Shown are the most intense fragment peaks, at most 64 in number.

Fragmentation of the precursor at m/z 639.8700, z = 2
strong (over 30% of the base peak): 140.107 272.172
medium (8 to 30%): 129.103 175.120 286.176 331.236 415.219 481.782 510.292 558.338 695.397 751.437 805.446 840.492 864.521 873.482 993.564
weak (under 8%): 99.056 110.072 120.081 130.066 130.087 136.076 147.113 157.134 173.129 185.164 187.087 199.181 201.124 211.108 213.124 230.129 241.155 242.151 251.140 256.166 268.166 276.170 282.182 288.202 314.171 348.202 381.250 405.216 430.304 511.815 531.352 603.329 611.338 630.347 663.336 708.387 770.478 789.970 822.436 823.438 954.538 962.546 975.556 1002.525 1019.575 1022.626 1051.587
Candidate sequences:
1. TK[Propionyl]ELGYTVK[Propionyl]K (0.90)
Protein's organism: Homo sapiens
Measured neutral mass: 1277.725 Da
Residues the ladder does not order: T1-K2, G5-Y6
Fragment annotation:
129.103: y1-H2O
130.087: y1-NH3
136.076: immonium Y
147.113: y1
268.166: b2-H2O
286.176: b2
331.236: y2
415.219: b3
430.304: y3
510.292: b4-H2O
531.352: y4
751.437: y6
864.521: y7
975.556: y8-H2O
993.564: y8

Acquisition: This one is from Homo sapiens. Experimental condition: strain: U2OS; material: cells (histone gel bands from total extract). The peptides result from digestion with trypsin. Instrument: Q Exactive HF (fragmentation by HCD).